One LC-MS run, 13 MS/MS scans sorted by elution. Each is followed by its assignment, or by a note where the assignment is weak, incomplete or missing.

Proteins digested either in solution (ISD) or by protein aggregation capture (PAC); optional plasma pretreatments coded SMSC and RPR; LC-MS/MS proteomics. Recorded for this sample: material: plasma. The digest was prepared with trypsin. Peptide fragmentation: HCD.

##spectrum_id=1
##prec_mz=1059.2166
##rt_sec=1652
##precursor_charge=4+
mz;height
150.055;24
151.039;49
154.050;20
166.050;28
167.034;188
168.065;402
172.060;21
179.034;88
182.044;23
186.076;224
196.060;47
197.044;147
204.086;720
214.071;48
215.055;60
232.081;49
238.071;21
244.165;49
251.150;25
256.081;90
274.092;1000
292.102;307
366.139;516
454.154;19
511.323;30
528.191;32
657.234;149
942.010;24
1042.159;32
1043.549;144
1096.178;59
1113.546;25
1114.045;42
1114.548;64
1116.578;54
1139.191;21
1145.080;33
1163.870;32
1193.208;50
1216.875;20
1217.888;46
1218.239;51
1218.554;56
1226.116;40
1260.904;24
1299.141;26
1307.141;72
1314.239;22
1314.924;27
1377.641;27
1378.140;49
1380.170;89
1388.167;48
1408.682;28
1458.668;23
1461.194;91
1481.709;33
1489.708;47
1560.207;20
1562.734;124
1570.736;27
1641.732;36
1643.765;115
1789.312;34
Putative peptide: no confident match

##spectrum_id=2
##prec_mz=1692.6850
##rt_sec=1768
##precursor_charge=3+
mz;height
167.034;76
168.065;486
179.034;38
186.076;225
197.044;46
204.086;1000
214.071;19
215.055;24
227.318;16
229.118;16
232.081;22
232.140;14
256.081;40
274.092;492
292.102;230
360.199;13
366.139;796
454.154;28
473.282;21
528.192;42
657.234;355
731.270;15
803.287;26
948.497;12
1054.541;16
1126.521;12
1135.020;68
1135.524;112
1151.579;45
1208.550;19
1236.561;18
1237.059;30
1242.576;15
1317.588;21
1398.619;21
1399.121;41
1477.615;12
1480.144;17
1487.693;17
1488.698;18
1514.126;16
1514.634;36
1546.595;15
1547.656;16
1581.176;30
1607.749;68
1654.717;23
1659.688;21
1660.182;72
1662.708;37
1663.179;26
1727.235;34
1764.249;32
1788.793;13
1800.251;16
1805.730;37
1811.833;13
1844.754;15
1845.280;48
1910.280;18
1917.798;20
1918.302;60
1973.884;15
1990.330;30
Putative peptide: DIVEYYNDSNGSHVLQGR with an N-glycan of about 3010 Da, composition not settled
Probability: 90%
Competing matches: none
Peak annotations: {"232.140": "y2", "360.199": "y3", "473.282": "y4", "1054.541": "y10", "229.118": "b2", "168.065": "oxonium HexNAc-2H2O", "186.076": "oxonium HexNAc-H2O", "204.086": "oxonium HexNAc", "366.139": "oxonium HexHexNAc", "528.192": "oxonium Hex2HexNAc", "1135.020": "Y1^2", "1236.561": "Y2^2", "1317.588": "Y3^2", "1398.619": "Y4^2", "1135.524": "Y1^2 13C", "1237.059": "Y2^2 13C", "1399.121": "Y4^2 13C"}

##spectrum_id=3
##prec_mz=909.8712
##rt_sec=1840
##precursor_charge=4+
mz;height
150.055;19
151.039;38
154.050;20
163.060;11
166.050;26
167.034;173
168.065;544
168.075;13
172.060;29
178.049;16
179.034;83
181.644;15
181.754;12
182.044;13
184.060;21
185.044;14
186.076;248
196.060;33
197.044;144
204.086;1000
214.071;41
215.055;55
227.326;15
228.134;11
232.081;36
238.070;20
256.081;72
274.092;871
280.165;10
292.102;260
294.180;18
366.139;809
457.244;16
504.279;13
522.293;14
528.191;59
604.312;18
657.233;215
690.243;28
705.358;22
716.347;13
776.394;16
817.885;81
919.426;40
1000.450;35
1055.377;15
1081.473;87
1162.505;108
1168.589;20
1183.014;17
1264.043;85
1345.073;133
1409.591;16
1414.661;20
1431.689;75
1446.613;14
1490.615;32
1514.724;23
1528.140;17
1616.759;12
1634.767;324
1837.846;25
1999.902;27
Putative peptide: LNAENN[Glycan:HexNAc4Hex5NeuAc2]ATFYFK
Probability: 90%
Competing matches: none
Peak annotations: {"294.180": "y2", "457.244": "y3", "604.312": "y4", "705.358": "y5", "776.394": "y6", "228.134": "b2", "168.065": "oxonium HexNAc-2H2O", "186.076": "oxonium HexNAc-H2O", "204.086": "oxonium HexNAc", "274.092": "oxonium NeuAc-H2O", "292.102": "oxonium NeuAc", "366.139": "oxonium HexHexNAc", "528.191": "oxonium Hex2HexNAc", "657.233": "oxonium HexHexNAcNeuAc", "716.347": "Y0^2", "817.885": "Y1^2", "919.426": "Y2^2", "1000.450": "Y3^2", "1081.473": "Y4^2", "1162.505": "Y5^2", "1431.689": "Y0", "1634.767": "Y1", "1837.846": "Y2", "1999.902": "Y3"}

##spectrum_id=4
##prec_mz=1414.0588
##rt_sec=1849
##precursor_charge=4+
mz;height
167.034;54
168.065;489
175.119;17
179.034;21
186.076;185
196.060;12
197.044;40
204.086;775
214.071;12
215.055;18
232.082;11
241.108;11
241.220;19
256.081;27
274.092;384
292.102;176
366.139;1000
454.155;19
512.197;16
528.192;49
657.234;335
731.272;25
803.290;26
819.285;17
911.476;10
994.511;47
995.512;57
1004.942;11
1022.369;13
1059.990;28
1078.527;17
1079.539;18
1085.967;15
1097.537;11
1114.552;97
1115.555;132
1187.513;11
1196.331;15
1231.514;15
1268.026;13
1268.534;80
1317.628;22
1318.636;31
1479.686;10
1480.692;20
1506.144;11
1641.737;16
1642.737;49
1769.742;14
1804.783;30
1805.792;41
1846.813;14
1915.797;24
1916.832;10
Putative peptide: no peptide assigned

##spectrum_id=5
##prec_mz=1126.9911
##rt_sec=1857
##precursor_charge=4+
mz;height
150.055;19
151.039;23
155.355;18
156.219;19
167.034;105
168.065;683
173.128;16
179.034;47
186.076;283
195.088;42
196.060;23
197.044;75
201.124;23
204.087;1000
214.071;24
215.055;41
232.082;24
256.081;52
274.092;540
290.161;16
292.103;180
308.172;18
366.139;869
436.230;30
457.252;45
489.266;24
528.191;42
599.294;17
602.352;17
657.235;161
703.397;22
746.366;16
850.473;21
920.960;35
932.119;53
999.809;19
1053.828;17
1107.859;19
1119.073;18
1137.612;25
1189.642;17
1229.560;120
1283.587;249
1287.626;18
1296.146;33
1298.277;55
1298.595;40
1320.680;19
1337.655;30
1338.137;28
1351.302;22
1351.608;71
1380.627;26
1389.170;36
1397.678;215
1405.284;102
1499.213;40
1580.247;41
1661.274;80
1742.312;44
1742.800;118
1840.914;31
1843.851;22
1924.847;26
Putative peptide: no peptide assigned

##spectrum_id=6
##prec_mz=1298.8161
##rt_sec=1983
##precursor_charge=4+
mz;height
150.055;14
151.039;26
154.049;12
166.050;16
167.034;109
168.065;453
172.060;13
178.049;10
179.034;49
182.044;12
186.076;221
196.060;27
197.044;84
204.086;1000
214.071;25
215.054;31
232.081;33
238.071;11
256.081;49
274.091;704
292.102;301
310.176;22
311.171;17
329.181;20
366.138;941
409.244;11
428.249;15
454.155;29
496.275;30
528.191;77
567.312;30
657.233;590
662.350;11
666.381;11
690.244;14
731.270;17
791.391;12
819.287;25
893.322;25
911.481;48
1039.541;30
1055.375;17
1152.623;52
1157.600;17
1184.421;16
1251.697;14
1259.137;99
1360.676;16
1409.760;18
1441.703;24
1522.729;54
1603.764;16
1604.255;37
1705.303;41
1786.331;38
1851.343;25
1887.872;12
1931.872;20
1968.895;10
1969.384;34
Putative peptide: VTQVYAENGTVLQGSTVASVYK, glycosylated (about 2878 Da of glycan, composition uncertain)
Probability: 90%
Competing matches: none
Peak annotations: {"310.176": "y2", "409.244": "y3", "496.275": "y4", "567.312": "y5", "666.381": "y6", "911.481": "y9", "1039.541": "y10", "1152.623": "y11", "1251.697": "y12", "1409.760": "y14", "329.181": "b3", "428.249": "b4", "662.350": "b6", "791.391": "b7", "311.171": "b3-H2O", "168.065": "oxonium HexNAc-2H2O", "186.076": "oxonium HexNAc-H2O", "204.086": "oxonium HexNAc", "274.091": "oxonium NeuAc-H2O", "292.102": "oxonium NeuAc", "366.138": "oxonium HexHexNAc", "528.191": "oxonium Hex2HexNAc", "657.233": "oxonium HexHexNAcNeuAc", "1157.600": "Y0^2", "1259.137": "Y1^2", "1360.676": "Y2^2", "1441.703": "Y3^2", "1522.729": "Y4^2", "1603.764": "Y5^2", "1604.255": "Y5^2 13C"}

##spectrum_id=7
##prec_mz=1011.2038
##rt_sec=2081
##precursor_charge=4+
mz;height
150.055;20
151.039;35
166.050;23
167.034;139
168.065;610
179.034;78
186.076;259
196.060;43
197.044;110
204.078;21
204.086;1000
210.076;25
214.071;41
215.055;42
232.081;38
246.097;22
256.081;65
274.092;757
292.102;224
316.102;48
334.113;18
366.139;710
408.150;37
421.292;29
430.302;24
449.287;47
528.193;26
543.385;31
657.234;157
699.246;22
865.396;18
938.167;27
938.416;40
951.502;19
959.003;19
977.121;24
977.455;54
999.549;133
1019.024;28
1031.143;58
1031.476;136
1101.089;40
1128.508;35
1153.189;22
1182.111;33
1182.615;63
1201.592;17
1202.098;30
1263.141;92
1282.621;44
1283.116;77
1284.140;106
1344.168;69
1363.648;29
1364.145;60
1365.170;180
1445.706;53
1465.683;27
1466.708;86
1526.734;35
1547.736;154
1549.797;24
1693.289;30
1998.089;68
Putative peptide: VVLHPN[Glycan:HexNAc5Hex4NeuAc2]YSQVDIGLIK isolated at M+1
Probability: 90%
Competing matches: none
Peak annotations: {"430.302": "y4", "543.385": "y5", "449.287": "b4", "421.292": "a4", "168.065": "oxonium HexNAc-2H2O", "186.076": "oxonium HexNAc-H2O", "204.086": "oxonium HexNAc", "274.092": "oxonium NeuAc-H2O", "292.102": "oxonium NeuAc", "366.139": "oxonium HexHexNAc", "528.193": "oxonium Hex2HexNAc", "657.234": "oxonium HexHexNAcNeuAc", "999.549": "Y1^2", "1101.089": "Y2^2", "1182.111": "Y3^2", "1263.141": "Y4^2", "1344.168": "Y5^2", "1998.089": "Y1", "1182.615": "Y3^2 13C"}

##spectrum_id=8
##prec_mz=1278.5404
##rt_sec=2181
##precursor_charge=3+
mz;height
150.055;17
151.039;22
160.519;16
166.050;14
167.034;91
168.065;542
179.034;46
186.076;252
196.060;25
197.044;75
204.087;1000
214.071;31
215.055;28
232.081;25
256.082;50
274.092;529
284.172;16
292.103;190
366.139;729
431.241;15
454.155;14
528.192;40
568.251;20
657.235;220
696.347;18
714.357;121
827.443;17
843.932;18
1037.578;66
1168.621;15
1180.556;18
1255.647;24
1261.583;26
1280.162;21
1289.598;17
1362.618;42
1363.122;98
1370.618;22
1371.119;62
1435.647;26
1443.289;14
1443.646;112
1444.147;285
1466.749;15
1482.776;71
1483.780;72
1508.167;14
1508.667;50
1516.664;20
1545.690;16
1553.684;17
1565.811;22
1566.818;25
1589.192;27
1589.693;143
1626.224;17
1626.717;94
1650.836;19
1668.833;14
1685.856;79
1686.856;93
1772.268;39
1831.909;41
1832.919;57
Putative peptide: N[Glycan:HexNAc4Hex5Fuc1NeuAc2]LSMPLLPADFHK
Probability: 90%
Competing matches: none
Peak annotations: {"284.172": "y2", "431.241": "y3", "714.357": "y6", "827.443": "y7", "1037.578": "y9", "1168.621": "y10", "1255.647": "y11", "696.347": "y6-H2O", "168.065": "oxonium HexNAc-2H2O", "186.076": "oxonium HexNAc-H2O", "204.087": "oxonium HexNAc", "274.092": "oxonium NeuAc-H2O", "292.103": "oxonium NeuAc", "366.139": "oxonium HexHexNAc", "528.192": "oxonium Hex2HexNAc", "657.235": "oxonium HexHexNAcNeuAc", "1482.776": "Y0", "1685.856": "Y1", "1831.909": "Y1+Fuc", "568.251": "PADFH internal", "1483.780": "Y0 13C", "1686.856": "Y1 13C", "1832.919": "Y1+Fuc 13C"}

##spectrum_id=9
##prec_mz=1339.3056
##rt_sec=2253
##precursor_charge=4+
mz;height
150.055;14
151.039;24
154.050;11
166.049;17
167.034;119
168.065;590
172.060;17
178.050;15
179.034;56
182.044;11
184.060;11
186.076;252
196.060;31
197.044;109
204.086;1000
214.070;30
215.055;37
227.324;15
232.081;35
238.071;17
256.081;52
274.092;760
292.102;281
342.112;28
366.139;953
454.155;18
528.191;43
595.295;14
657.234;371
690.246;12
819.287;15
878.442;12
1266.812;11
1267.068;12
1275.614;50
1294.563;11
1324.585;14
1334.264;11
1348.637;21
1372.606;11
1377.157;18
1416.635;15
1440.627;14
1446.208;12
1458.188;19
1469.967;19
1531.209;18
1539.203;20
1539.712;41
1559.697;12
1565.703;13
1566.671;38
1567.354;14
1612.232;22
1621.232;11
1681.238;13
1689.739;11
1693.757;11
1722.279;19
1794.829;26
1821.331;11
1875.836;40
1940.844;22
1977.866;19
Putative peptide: no reliable match

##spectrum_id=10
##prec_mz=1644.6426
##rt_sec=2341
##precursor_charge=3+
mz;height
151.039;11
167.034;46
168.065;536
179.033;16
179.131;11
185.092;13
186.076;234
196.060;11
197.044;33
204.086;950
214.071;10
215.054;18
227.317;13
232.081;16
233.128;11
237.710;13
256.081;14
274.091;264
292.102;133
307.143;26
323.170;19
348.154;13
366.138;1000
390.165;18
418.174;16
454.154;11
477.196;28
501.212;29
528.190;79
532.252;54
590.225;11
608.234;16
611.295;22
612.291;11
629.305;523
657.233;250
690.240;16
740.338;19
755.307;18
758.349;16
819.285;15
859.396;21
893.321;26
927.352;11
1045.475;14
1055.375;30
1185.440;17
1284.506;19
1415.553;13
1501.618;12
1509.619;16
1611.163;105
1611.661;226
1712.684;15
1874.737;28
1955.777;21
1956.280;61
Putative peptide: SPYEMFGDEEVMC[Carbamidomethyl]LNGN[Glycan:HexNAc4Hex5NeuAc1]WTEPPQC[Carbamidomethyl]K
Probability: 90%
Competing matches: none
Peak annotations: {"307.143": "y2", "532.252": "y4", "629.305": "y5", "758.349": "y6", "859.396": "y7", "1045.475": "y8", "185.092": "b2", "348.154": "b3", "477.196": "b4", "608.234": "b5", "755.307": "b6", "927.352": "b8", "1185.440": "b10", "1284.506": "b11", "1415.553": "b12", "418.174": "y3-NH3", "740.338": "y6-H2O", "590.225": "b5-H2O", "168.065": "oxonium HexNAc-2H2O", "186.076": "oxonium HexNAc-H2O", "204.086": "oxonium HexNAc", "274.091": "oxonium NeuAc-H2O", "292.102": "oxonium NeuAc", "366.138": "oxonium HexHexNAc", "528.190": "oxonium Hex2HexNAc", "657.233": "oxonium HexHexNAcNeuAc", "1509.619": "Y0^2", "1611.163": "Y1^2", "1712.684": "Y2^2", "1874.737": "Y4^2", "323.170": "PPQ internal", "390.165": "PYE internal", "1611.661": "Y1^2 13C"}

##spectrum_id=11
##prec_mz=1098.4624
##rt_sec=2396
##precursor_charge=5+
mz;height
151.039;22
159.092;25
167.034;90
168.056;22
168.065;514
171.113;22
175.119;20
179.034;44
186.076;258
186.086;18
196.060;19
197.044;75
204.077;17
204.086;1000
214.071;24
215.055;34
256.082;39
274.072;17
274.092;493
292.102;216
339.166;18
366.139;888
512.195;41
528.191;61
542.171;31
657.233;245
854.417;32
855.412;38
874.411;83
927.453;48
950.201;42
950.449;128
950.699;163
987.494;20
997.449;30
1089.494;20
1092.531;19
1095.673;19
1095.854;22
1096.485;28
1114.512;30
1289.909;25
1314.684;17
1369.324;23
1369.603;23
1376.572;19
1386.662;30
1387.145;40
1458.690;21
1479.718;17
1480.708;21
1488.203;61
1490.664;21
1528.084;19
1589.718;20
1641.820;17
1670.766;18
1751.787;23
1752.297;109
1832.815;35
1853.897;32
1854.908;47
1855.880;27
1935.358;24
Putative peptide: unknown

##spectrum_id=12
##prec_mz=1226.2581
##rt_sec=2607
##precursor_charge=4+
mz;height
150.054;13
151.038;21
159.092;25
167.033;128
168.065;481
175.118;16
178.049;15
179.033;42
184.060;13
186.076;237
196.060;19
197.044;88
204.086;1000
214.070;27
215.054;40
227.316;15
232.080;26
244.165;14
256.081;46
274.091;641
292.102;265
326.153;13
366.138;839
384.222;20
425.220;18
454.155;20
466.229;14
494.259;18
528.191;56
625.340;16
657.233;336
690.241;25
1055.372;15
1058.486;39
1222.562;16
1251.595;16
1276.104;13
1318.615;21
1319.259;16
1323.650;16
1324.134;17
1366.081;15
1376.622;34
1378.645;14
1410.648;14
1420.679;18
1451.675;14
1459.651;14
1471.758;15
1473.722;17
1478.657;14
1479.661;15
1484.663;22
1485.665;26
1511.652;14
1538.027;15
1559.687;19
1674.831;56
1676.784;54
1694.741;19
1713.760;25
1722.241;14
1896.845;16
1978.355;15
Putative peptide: not identified

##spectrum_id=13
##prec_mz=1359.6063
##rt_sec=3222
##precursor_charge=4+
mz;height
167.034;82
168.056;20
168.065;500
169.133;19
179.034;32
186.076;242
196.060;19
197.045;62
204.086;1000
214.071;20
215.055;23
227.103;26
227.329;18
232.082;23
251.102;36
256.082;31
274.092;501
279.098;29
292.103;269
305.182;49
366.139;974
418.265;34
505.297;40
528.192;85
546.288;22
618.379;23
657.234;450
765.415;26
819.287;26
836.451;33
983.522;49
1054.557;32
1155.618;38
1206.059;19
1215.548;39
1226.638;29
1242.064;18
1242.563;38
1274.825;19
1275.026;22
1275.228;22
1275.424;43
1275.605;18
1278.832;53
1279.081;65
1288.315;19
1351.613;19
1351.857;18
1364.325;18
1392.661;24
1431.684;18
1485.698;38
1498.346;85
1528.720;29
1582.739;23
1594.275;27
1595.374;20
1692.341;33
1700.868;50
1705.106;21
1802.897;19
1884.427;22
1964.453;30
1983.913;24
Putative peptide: QLAHQSN[Glycan:HexNAc4Hex7NeuAc1]STNIFFSPVSIATAFAM[Oxidation]LSLGTK
Probability: 90%
Competing matches: none
Peak annotations: {"305.182": "y3", "418.265": "y4", "505.297": "y5", "618.379": "y6", "765.415": "y7", "836.451": "y8", "983.522": "y9", "1054.557": "y10", "1155.618": "y11", "1226.638": "y12", "168.065": "oxonium HexNAc-2H2O", "186.076": "oxonium HexNAc-H2O", "204.086": "oxonium HexNAc", "274.092": "oxonium NeuAc-H2O", "292.103": "oxonium NeuAc", "366.139": "oxonium HexHexNAc", "528.192": "oxonium Hex2HexNAc", "657.234": "oxonium HexHexNAcNeuAc", "1700.868": "Y1^2", "1964.453": "Y4^2"}